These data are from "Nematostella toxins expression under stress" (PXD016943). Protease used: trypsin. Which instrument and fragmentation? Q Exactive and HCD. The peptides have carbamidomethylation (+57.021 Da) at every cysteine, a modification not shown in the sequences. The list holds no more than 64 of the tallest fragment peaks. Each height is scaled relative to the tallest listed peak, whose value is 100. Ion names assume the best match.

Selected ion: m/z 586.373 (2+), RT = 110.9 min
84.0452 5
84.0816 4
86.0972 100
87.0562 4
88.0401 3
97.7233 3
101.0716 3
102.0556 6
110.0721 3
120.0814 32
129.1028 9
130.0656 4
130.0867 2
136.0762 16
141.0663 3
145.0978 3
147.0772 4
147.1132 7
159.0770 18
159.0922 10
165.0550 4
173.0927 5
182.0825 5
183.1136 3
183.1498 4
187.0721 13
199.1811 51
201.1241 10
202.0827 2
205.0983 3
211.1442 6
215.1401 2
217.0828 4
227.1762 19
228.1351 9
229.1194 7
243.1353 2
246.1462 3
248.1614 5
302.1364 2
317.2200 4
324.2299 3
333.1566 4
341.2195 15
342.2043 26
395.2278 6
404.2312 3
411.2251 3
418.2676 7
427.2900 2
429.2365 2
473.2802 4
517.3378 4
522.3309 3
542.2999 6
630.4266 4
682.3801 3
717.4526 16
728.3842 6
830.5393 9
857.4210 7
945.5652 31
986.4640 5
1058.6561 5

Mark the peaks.
86.0972 -> Imm-L/I | 199.1811 -> a2 | 945.5652 -> y9 | 342.2043 -> b3 | 227.1762 -> b2 | 717.4526 -> y7 | 201.1241 -> int. IS | 129.1028 -> y1-H2O | 830.5393 -> y8 | 229.1194 -> int. LD | 418.2676 -> y4 | 147.1132 -> y1 | 1058.6561 -> y10 | 173.0927 -> int. TA | 630.4266 -> y6 | 84.0816 -> Imm-K-NH3 | 317.2200 -> y3 | 517.3378 -> y5 | 145.0978 -> int. TA-CO | 183.1136 -> int. IS-H2O | 88.0401 -> Imm-D | 130.0867 -> y1-NH3 | 429.2365 -> int. LDIS

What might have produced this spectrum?
LLDISLVTAVK (99%)
Likely also present: DAEEWFFTK/2 at m/z 586.77, with 187.0721 -> b2 | 248.1614 -> y2 | 395.2278 -> y3 | 542.2999 -> y4 | 728.3842 -> y5 | 857.4210 -> y6 | 986.4640 -> y7